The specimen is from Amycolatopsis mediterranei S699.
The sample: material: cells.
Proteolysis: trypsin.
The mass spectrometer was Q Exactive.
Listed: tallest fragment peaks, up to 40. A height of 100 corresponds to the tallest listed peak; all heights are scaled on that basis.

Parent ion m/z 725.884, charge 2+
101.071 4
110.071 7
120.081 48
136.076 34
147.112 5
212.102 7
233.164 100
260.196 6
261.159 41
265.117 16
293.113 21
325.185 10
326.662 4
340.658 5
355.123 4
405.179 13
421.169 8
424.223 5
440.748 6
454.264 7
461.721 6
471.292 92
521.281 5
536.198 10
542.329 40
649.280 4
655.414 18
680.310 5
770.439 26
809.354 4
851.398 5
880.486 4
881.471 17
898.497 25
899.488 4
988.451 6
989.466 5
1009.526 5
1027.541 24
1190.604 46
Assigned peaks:
- a2, 233.164
- y4, 471.292
- imm(F), 120.081
- y10, 1190.604
- b2, 261.159
- y5, 542.329
- imm(Y), 136.076
- y7, 770.439
- y8, 898.497
- y9, 1027.541
- int. YE, 293.113
- y6, 655.414
- y8-NH3, 881.471
- int. YE-CO, 265.117
- int. YEQD, 536.198
- int. PNL, 325.185
- int. YEQ, 421.169
- y4-NH3, 454.264
- int. PN, 212.102
- y2, 260.196
- y8-H2O^2, 440.748
- b3, 424.223
- y1, 147.112
- y9-H2O, 1009.526
- imm(Q), 101.071
- y8-H2O, 880.486
Hits:
* FIYEQDIAPNLK (confidence 99%)
PTMs: none
Chemical formula: C68H103N15O20
Matched intensity: 89%
Bonds covered: 9 of 11
Organism: Amycolatopsis mediterranei
Measured neutral mass: 1449.753 Da
Order taken from the database: F1-I2, P9-N10
Probable second peptide in the scan: ERQEHELINNTDFGLLHNTDFAQR/4 at m/z 725.10, with y4 521.281, b5 680.310, b6 809.354, y7 851.398